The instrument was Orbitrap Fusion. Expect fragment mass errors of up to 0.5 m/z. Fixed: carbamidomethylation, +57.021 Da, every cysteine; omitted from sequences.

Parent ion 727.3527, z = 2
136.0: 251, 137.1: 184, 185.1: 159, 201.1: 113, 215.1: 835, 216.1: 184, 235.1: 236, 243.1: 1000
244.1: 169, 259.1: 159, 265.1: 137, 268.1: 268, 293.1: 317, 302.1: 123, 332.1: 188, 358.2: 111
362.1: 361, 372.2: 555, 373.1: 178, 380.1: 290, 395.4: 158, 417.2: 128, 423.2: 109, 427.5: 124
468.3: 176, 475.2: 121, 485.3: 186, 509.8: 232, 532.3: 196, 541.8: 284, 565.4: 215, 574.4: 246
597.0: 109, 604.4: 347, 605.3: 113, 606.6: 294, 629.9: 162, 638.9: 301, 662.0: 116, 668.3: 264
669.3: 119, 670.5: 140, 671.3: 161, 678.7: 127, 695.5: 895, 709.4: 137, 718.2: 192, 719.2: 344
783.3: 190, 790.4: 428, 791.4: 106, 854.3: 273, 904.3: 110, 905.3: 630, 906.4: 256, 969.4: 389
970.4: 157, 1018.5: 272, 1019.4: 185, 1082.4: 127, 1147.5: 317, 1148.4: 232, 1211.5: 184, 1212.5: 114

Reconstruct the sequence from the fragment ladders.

Precursor m/z 727.3527, charge 2+, neutral mass 1452.691 Da.

y series read C-terminus first; origin at water plus a proton (19.018):
y? 185.1: +166.1 = a gap that this step does not resolve
y? 332.1: +147.0 = a gap consistent with F, or M(+15.99)
y? 532.3: +200.2 = a gap that fits A + E, or L/I + S, or T + V (order open)
y? 668.3: +136.0 = a gap that this step does not resolve
y? 783.3: +115.0 = D
y? 854.3: +71.0 = A
y? 969.4: +115.1 = D
y? 1082.4: +113.0 = L/I
y? 1211.5: +129.1 = E
From the last y ion up to MH+: 242.2 = a gap that fits E + L/I, or K/Q + N (order open)

Stepping through the b ions from the N-terminus, beginning from a proton (1.007):
b2 243.1: +242.1 = a gap that fits E + L/I, or K/Q + N (order open)
b3 372.2: +129.1 = E
b? 671.3: +299.1 = a gap that fits L/I + W (order open)

Sequence with mass gaps: [242.1]ELDAD[136.0][200.2][147.0][166.1]. L = Leu or Ile.

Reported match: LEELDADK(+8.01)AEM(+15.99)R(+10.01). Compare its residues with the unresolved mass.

LE weighs 242.127, for the gap of 242.1.
K(+8.01) weighs 136.109, for the gap of 136.0.
AE weighs 200.080, for the gap of 200.2.
M(+15.99) weighs 147.035, for the gap of 147.0.
R(+10.01) weighs 166.109, for the gap of 166.1.
Total: 1452.689 Da calculated, 1452.691 Da from the precursor.

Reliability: 99%
Fragment assignments: y_1 at 185.1, y_2 at 332.1, y_4 at 532.3, y_5 at 668.3, y_6 at 783.3, y_7 at 854.3, y_8 at 969.4, y_9 at 1082.4, y_9 2+ at 541.8, y_10 at 1211.5, b_2 at 243.1, b_3 at 372.2, b_6 at 671.3, b_8-H2O at 904.3, a_2 at 215.1, b_4 or y_8 2+ at 485.3, p-NH3 2+ at 719.2, b_3 M+1 at 373.1, y_5 M+1 at 669.3, y_8 M+1 at 970.4, y_10 M+1 at 1212.5